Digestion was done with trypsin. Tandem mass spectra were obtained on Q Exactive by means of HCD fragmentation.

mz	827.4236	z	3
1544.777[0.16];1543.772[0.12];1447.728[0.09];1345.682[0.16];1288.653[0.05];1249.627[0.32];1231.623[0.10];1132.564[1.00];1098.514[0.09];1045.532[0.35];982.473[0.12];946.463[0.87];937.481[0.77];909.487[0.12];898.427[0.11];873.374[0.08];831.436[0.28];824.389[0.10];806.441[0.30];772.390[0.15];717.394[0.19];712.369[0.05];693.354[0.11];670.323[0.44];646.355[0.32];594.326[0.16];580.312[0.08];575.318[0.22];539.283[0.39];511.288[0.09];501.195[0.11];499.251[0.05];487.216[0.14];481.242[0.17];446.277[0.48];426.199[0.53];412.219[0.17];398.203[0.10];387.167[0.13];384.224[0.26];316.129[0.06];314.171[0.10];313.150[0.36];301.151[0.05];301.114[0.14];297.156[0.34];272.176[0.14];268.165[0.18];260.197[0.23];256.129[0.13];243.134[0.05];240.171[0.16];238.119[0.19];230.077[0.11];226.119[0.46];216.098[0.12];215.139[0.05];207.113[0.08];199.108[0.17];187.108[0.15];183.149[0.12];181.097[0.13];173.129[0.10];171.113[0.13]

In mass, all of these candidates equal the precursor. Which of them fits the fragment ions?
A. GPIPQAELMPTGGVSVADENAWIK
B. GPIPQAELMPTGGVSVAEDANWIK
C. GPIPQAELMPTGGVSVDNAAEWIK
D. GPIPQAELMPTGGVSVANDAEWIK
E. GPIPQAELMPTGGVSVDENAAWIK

Candidate C, GPIPQAELMPTGGVSVDNAAEWIK.

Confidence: 99%
Labelled peaks:
m/z 171.113: internal PT-CO
m/z 181.097: internal PT-H2O
m/z 187.108: internal VS
m/z 199.108: internal PT
m/z 215.139: internal EL-CO
m/z 216.098: internal TGG
m/z 226.119: internal PQ
m/z 230.077: internal DN
m/z 238.119: internal PTG-H2O
m/z 240.171: a3
m/z 243.134: internal EL
m/z 256.129: internal PTG
m/z 260.197: y2
m/z 268.165: b3
m/z 297.156: internal PQA
m/z 301.114: internal DNA
m/z 301.151: internal GGVS
m/z 313.150: internal PTGG
m/z 314.171: internal AEL
m/z 316.129: internal EW
m/z 387.167: internal AEW
m/z 412.219: internal PTGGV
m/z 426.199: internal PQAE
m/z 446.277: y3
m/z 499.251: internal PTGGVS
m/z 539.283: internal PQAEL
m/z 575.318: y4
m/z 646.355: y5
m/z 670.323: internal PQAELM
m/z 693.354: b7
m/z 717.394: y6
m/z 772.390: y15++
m/z 806.441: b8
m/z 831.436: y7
m/z 909.487: a9
m/z 937.481: b9
m/z 946.463: y8
m/z 1045.532: y9
m/z 1132.564: y10
m/z 1231.623: y11
m/z 1249.627: b13
m/z 1288.653: y12
m/z 1345.682: y13
m/z 1543.772: y15
m/z 1544.777: y15 isotope